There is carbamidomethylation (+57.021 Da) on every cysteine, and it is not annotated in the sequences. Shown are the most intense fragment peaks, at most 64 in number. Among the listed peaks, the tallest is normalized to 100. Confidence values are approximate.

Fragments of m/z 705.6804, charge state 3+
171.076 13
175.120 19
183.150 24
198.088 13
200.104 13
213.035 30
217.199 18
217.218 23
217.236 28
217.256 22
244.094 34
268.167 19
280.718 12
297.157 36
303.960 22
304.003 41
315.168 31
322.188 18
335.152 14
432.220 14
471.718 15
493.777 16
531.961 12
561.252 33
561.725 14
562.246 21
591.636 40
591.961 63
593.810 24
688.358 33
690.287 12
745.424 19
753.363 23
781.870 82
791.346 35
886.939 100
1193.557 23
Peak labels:
* 175.120 = y1 +R
* 432.220 = y3 +QE
* 1193.557 = y11
* 753.363 = y14++ +PSQ
* 781.870 = y15++ +G
* 886.939 = y17++ +PL
* 244.094 = b3 +EGG
* 268.167 = int. PLG
* 297.157 = int. QPA
Best match: EGGVPLGPSQPAHAAQADQER (0.90)
Mods: none
Theoretical neutral mass: 2114.0141 Da
Explained intensity: 35%
Stretches of unproven order: E1-G3, P5-L6, P8-Q10, P11-D18, Q19-E20

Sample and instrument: The sample material stems from Bos taurus. Sample conditions: material: hypothalamic arcuate nucleus. The proteins were cleaved with trypsin. Measured on Q Exactive HF (HCD).